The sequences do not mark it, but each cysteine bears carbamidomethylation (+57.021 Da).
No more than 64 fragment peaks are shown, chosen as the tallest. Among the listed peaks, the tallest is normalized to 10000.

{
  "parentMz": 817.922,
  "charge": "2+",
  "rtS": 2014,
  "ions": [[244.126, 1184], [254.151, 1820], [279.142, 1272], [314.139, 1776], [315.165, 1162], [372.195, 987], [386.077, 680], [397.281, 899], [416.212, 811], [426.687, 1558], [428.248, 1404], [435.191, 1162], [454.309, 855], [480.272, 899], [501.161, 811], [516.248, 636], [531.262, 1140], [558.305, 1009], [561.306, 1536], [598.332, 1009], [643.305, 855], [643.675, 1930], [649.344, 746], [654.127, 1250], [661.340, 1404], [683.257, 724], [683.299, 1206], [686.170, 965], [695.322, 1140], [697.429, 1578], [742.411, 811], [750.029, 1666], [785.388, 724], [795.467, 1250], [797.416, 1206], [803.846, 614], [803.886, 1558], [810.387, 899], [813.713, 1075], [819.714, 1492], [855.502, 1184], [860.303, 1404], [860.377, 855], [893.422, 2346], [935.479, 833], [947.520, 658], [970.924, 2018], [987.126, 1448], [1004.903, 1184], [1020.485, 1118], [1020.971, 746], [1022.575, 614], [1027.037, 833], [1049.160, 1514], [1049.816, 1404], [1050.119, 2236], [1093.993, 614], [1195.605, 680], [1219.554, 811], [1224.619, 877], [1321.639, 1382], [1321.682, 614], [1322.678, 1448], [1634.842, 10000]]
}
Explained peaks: 1634.84: precursor | 893.42: y8 | 661.34: y12++ | 1321.64: y12 | 855.50: b8 | 558.31: b5 | 1224.62: y11 | 742.41: b7
Peptide matches:
1. GQKPFAIIVGCSDSR	fairly confident
Mods: only the fixed ones
Monoisotopic mass: 1633.8246 Da
Explained intensity: 23%
Bond coverage: 5 of 14
Organism: Caulobacter vibrioides
Observed mass: 1633.829 Da

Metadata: organism=Caulobacter vibrioides NA1000. Digestion enzyme: trypsin. The spectra were recorded on timsTOF Pro.